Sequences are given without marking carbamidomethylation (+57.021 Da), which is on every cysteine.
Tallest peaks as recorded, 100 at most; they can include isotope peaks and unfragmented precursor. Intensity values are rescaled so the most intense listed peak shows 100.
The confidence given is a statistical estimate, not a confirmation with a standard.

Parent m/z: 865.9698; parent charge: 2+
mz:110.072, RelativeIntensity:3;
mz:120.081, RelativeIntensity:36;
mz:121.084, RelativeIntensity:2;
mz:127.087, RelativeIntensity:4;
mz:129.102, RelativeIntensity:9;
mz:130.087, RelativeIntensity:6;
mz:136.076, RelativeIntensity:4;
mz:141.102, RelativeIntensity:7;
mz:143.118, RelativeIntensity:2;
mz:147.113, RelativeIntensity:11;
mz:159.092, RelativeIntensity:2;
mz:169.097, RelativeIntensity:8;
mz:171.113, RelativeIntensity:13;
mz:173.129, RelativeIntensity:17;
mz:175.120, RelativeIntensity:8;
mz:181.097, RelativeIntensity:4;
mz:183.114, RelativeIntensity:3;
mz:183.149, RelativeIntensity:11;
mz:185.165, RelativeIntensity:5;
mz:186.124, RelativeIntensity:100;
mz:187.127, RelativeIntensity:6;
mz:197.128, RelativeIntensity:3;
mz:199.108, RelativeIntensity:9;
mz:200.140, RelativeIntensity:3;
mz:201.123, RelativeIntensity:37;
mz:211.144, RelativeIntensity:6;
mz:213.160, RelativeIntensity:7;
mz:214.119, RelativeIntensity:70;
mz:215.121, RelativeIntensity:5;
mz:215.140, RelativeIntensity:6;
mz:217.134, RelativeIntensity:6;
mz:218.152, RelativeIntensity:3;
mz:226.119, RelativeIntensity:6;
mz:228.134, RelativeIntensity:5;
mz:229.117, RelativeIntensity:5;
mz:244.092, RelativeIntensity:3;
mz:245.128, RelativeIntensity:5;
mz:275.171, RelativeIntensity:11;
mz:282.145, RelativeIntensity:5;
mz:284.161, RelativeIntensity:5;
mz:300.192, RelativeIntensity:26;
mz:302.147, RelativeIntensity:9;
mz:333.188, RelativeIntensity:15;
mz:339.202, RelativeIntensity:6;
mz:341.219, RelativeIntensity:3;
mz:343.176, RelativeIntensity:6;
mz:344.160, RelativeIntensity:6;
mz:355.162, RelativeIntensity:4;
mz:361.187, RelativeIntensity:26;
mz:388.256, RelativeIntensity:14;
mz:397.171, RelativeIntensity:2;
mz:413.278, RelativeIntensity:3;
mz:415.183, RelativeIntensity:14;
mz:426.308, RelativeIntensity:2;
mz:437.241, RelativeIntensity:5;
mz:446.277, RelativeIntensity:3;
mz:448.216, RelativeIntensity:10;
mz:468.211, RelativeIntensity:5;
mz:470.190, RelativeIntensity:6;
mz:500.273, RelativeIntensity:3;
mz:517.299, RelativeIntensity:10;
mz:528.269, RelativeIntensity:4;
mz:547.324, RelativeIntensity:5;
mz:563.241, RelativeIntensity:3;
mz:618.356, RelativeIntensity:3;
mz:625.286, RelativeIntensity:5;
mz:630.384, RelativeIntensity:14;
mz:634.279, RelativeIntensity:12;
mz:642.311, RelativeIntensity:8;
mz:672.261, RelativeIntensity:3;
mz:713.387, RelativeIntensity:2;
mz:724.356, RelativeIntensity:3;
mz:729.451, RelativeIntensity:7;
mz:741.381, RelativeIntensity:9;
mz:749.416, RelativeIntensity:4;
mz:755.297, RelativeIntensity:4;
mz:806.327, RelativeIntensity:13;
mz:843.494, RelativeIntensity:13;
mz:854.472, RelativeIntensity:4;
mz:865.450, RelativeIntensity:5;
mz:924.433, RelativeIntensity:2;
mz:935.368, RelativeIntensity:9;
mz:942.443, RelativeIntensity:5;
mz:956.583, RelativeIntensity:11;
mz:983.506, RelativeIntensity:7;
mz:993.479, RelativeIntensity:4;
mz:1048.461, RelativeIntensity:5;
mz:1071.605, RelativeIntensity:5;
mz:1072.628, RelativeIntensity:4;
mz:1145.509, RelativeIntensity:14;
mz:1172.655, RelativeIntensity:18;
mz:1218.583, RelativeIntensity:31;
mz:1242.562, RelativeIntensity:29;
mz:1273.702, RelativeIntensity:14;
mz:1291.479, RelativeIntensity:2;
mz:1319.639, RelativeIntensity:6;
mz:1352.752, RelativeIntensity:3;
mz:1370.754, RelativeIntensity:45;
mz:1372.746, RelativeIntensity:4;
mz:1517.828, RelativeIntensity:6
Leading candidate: NVFPTTDLNVLELGAK
Chance of being right: 0.99
Could also be: nothing close
Chemical formula: C78H127N19O25
Calculated monoisotopic mass: 1729.9251 Da
Mass error: -0.0 ppm
Matched intensity: 59%
From protein: Serine/threonine-protein kinase TOR (LOC118271657, A0A2H1WT43)
Protein positions: 98-113
Organism: Spodoptera frugiperda
Stretches of unproven order: N1-V2
Fragment assignments:
ion	m/z
y1	147.11
y2	218.15
y3	275.17
y4	388.26
y5	517.30
y6	630.38
y7	729.45
y8	843.49
y9	956.58
y10	1071.61
y11	1172.66
y12	1273.70
y13	1370.75
y14	1517.83
b2	214.12
b3	361.19
y1-H2O	129.10
y1-NH3	130.09
y2-H2O	200.14
y2-NH3	201.12
y5-NH3	500.27
y13-H2O	1352.75
b3-H2O	343.18
b3-NH3	344.16
a2	186.12
internal-LG-CO	143.12
internal-LG	171.11
internal-PT-H2O	181.10
internal-VL-CO	185.17
internal-PT	199.11
internal-VL	213.16
internal-FP-CO	217.13
internal-LN	228.13
internal-DL	229.12
internal-FP	245.13
internal-PTTD	415.18
internal-PTTDL	528.27
internal-PTTDLN	642.31
immonium F	120.08
immonium F iso1	121.08
a2 iso1	187.13
b2 iso1	215.12

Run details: Species in the dataset: Spodoptera frugiperda and Trichoplusia ni. Sample details: strain: Sf21; material: cells; extract: tryptic peptides, high pH reversed-phase prefractionated; method: MaxQuant Andromeda peak list, HCD FTMS. Proteolysis: trypsin. The peak lists were processed by MaxQuant, which moves fragments of known charge to their 1+ m/z.